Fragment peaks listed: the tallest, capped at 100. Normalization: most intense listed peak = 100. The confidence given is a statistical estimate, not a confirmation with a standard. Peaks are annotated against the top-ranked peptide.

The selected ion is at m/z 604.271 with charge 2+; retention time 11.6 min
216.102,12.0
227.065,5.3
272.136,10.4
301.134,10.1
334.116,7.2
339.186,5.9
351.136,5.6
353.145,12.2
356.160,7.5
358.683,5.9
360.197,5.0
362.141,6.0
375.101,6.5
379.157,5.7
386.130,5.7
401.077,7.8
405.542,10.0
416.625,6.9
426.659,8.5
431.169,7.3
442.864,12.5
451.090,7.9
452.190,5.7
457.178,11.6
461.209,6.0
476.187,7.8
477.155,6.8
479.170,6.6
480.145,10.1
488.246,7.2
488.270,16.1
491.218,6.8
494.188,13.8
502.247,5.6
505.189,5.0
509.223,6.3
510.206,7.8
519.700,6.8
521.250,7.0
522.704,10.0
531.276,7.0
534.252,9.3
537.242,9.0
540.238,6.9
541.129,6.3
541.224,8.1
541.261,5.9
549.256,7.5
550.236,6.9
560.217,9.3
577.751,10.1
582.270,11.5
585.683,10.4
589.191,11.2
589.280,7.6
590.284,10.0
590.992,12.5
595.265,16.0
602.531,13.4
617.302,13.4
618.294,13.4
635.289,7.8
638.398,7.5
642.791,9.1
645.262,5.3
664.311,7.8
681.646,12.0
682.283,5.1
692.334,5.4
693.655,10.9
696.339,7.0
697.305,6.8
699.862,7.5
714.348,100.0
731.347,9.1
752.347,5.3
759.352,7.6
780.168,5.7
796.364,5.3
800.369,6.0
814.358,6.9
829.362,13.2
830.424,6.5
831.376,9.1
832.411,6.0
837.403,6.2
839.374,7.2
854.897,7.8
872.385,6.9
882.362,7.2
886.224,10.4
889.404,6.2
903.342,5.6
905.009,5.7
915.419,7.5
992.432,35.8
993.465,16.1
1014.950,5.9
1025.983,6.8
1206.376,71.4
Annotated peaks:
- y2-NH3, 272.136
- y3, 360.197
- b3-NH3, 362.141
- b3, 379.157
- b4-H2O, 476.187
- b4-NH3, 477.155
- y4, 488.246
- b4, 494.188
- internal YDPE, 505.189
- internal PEQAN, 540.238
- precursor-H2O²⁺, 595.265
- y5, 617.302
- y6-H2O, 696.339
- y6, 714.348
- y7, 829.362
- y8, 992.432
Assignment: NTYDPEQANR (prob. 99%)
PTMs: none | Elemental formula: C49H74N16O20 | Intensity explained: 26% | Bonds covered: 6 of 9 | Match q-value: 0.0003 | Protein: Blue-light-activated histidine kinase (BruAb2_0636, Q577Y7) | Location: 307-316 | Protein's organism: Brucella abortus

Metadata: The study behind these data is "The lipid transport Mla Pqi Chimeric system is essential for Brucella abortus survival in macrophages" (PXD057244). Species sampled: Brucella abortus. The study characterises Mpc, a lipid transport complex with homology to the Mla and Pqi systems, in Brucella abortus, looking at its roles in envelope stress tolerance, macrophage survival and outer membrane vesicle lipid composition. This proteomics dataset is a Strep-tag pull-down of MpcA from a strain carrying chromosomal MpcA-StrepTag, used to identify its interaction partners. Sample conditions: material: cell lysate; extract: Strep-tag affinity pull-down of MpcA (MagStrep XT beads). Digestion: trypsin. Data were collected on timsTOF Pro.